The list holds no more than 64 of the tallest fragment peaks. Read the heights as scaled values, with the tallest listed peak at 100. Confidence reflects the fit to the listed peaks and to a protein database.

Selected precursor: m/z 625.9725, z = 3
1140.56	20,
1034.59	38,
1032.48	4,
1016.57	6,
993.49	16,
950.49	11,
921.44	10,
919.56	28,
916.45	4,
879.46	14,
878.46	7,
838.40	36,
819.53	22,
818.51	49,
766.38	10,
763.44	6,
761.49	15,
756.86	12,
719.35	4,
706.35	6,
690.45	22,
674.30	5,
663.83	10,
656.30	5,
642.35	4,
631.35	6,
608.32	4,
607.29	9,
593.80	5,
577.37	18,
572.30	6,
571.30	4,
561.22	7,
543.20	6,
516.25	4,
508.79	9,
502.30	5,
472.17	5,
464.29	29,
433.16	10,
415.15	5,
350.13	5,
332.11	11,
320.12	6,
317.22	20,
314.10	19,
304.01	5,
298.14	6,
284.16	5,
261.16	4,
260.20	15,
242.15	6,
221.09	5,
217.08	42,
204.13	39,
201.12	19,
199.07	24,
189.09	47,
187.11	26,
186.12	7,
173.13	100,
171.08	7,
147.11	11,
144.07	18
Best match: SIYGEK[Carboxymethyl]FDDENFILK, likely, 75%
Observed mass: 1874.896 Da
Fragment matches:
y1	147.11
a2	173.13
b2	201.12
y2	260.20
int(YGE)	350.13
y10^2	663.83
y11-18^2	719.35
y12^2	756.86
y6	763.44
y13^2	838.40
y7	878.46
y8	993.49
y9	1140.56

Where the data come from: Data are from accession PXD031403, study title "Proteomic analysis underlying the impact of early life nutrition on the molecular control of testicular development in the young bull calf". This sample is of Bos taurus origin. Experimental condition: material: testes parenchyma. The proteins had been digested by trypsin. Which instrument and fragmentation? Q Exactive and HCD.